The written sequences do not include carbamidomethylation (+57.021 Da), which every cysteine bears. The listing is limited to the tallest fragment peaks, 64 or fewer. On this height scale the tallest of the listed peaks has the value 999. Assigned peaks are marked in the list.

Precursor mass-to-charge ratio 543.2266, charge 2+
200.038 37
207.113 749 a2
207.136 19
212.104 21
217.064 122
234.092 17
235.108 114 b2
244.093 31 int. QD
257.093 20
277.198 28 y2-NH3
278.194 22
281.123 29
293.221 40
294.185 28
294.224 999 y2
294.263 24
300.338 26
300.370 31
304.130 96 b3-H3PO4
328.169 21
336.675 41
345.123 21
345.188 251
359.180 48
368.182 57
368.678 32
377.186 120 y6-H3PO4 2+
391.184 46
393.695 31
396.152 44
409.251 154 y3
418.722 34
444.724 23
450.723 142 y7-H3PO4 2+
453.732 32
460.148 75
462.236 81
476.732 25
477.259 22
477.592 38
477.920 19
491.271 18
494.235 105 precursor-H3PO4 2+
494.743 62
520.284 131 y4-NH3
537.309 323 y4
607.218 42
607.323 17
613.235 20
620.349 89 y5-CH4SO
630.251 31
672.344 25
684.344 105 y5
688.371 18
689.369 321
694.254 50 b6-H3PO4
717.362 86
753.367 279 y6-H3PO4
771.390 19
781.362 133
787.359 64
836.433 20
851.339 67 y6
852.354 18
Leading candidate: SFS(+79.97)M(+15.99)QDLR(+6.02) [0.99]
Modifications: phosphorylation on S3, oxidation on M4 and a heavy SILAC label on R8 | Chemical formula: C35[13C]6H67N12O18PS | Theoretical neutral mass: 1084.4356 Da | Precursor error: +2.8 ppm | Bonds covered: 5 of 7 | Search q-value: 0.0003 | Source protein: Receptor expression-enhancing protein 4 (REEP4, Q9H6H4) | Neutral mass: 1084.439 Da | Order not fixed by the main ion series: S1-F2, L7-R8

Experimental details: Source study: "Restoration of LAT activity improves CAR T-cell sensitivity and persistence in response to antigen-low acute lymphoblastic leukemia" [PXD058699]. Organism of origin: Homo sapiens. Experimental condition: strain: Jurkat (CD22BBz CAR clone) co-incubated with NALM6; material: cells; time: 15 min co-incubation; extract: phosphopeptides (TiO2 and Fe-NTA enrichment); fraction: high pH fraction 11. Digestion enzyme: trypsin. Tandem mass spectra were obtained on Q Exactive HF-X by means of HCD fragmentation.